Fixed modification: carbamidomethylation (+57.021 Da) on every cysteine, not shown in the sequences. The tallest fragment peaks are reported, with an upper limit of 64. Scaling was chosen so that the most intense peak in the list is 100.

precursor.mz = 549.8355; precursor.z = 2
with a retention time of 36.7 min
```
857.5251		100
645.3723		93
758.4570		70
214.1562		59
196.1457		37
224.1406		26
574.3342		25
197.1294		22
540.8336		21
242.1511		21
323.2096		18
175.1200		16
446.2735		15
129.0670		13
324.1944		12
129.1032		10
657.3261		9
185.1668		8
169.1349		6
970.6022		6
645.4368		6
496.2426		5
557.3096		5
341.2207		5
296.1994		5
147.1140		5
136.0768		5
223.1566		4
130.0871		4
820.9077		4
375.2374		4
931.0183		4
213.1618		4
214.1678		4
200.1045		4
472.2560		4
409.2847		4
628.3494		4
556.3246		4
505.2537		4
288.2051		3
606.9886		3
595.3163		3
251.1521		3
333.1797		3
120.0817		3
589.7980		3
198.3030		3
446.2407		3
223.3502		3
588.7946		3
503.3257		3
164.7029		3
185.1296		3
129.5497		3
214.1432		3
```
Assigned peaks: y1 +R at 175.1200; y2 +I at 288.2051; y3 +S at 375.2374; y4 +A at 446.2735; y5 +Q at 574.3342; y6 +A at 645.3723; y7 +I at 758.4570; y8 +V at 857.5251; y9 +I at 970.6022; b2 +QI at 242.1511; b3 +V at 341.2207; y5-H2O at 556.3246; y5-NH3 at 557.3096; y6-NH3 at 628.3494; b2-H2O at 224.1406; b3-H2O at 323.2096; b3-NH3 at 324.1944; a2 at 214.1562; prec-H2O(2+) at 540.8336; int IA at 185.1296; int IV-CO at 185.1668; int AQ at 200.1045; int IV at 213.1618
Possible identities:
1. QIVIAQASIR (prob. 0.99)
Formula: C48H87N15O14
Theoretical neutral mass: 1097.6557 Da
Precursor error: +0.7 ppm
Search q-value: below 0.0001
From protein: Unconventional myosin-Va isoform X1 (LOC113499869, A0A7E5W6V9)
Protein's organism: Trichoplusia ni

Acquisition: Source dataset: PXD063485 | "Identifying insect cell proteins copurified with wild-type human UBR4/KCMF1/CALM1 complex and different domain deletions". The sample was taken from Trichoplusia ni. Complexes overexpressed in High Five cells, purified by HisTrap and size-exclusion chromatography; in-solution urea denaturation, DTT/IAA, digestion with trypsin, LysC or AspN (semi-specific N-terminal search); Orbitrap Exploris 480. Sample conditions: strain: High Five cells; material: purified recombinant human UBR4/KCMF1/CALM1 complex with copurified insect proteins; extract: HisTrap affinity and size-exclusion purification. Protease for the digest: trypsin. How were the spectra acquired? On Orbitrap Exploris 480, using HCD.